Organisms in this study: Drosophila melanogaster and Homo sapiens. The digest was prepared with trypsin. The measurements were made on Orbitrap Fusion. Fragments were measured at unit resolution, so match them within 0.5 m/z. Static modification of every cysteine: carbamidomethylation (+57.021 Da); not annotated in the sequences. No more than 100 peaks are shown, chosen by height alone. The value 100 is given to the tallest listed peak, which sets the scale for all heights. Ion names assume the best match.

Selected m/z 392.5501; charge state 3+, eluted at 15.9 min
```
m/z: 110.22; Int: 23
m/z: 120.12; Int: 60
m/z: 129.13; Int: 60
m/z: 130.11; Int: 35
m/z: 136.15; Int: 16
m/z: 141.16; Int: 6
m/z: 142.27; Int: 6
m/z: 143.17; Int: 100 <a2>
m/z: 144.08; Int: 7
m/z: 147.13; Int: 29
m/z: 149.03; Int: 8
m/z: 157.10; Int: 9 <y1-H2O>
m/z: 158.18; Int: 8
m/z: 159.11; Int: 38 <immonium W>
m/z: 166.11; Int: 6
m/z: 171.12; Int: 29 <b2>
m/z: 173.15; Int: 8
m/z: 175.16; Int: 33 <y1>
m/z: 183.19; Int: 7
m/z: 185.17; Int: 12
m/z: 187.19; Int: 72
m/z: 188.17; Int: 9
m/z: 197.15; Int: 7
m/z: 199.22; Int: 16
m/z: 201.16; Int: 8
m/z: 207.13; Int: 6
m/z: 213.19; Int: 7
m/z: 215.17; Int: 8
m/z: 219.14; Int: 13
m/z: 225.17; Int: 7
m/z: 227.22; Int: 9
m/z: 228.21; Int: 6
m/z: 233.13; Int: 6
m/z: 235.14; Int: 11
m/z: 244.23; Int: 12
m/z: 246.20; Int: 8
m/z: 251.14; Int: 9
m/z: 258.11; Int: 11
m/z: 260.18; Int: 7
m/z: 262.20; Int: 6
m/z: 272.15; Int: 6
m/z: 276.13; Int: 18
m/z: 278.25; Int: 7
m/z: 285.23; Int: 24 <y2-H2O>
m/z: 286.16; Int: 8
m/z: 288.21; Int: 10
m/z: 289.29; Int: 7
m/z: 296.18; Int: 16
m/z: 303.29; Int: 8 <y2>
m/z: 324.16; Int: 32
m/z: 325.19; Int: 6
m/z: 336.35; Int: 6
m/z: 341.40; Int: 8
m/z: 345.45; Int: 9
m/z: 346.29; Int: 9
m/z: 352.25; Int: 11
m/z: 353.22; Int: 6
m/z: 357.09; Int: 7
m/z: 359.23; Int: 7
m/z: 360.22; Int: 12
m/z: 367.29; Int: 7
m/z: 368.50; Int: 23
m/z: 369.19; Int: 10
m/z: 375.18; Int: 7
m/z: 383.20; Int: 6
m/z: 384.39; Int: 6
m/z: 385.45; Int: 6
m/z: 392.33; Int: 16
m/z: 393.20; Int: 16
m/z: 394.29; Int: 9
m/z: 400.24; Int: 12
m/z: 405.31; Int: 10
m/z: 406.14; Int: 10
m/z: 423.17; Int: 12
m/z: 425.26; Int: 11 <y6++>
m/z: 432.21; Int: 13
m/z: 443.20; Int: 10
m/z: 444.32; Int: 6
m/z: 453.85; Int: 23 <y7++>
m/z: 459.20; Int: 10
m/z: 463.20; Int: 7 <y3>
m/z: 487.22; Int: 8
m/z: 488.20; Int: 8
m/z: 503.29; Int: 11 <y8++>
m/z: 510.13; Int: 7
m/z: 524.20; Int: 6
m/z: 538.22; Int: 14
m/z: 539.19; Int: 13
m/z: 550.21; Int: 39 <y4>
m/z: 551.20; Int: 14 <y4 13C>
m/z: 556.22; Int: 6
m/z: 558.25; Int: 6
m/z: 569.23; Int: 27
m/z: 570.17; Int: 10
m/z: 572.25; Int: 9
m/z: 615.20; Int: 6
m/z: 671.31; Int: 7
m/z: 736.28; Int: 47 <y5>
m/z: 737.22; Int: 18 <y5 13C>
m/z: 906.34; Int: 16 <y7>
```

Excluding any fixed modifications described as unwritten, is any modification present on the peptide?
Modifications to report: none.

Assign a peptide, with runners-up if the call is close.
{"AVVGIWSCKR": "firm, 99%"}

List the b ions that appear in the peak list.
b2.

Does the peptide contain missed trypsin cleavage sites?
No cut occurred after K9, so the count is 1.